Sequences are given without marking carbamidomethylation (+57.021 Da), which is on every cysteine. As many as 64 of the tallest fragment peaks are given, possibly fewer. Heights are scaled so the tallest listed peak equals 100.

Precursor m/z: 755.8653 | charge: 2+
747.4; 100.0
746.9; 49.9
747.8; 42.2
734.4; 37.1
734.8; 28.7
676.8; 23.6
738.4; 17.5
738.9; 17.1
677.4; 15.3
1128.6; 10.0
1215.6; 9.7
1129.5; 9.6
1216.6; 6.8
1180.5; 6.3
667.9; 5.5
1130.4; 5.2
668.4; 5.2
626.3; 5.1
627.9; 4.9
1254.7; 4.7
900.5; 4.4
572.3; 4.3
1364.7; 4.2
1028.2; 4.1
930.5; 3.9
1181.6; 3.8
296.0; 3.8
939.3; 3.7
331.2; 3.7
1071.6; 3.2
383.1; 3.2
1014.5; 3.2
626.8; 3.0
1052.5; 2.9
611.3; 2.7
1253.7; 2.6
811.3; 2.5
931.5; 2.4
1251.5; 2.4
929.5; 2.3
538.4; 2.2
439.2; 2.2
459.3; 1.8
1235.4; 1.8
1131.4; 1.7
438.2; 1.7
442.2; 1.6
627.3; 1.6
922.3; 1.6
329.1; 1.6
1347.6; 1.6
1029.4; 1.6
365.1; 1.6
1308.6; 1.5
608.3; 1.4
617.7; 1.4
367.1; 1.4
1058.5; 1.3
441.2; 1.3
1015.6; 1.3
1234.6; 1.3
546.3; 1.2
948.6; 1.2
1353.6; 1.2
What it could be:
#1 [Carbamyl]-DHSGGNEAQLQALK 0.90
Mods: carbamylation on the N-terminus
Monoisotopic mass: 1509.7172 Da
Precursor error: -0.8 ppm
Share of listed intensity explained: 33%
Bond coverage: 12 of 13
Protein's organism: Acidithiobacillus caldus
Peak assignments: 296.0 = b2, 331.2 = y3, 383.1 = b3, 459.3 = y4, 572.3 = y5, 611.3 = b6, 626.3 = b12^2, 667.9 = y13-H2O^2, 676.8 = y13^2, 746.9 = precursor-H2O^2, 811.3 = b8, 900.5 = y8, 939.3 = b9, 1014.5 = y9, 1015.6 = y9 iso1, 1052.5 = b10, 1071.6 = y10, 1128.6 = y11, 1180.5 = b11, 1181.6 = b11 iso1, 1215.6 = y12, 1216.6 = y12 iso1, 1251.5 = b12, 1364.7 = b13

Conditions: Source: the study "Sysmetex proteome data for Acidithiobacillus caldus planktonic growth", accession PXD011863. The sample was prepared from Acidithiobacillus caldus. The sample was digested using trypsin. Recorded on LTQ Orbitrap Elite. Expect fragment mass errors of up to 0.5 m/z.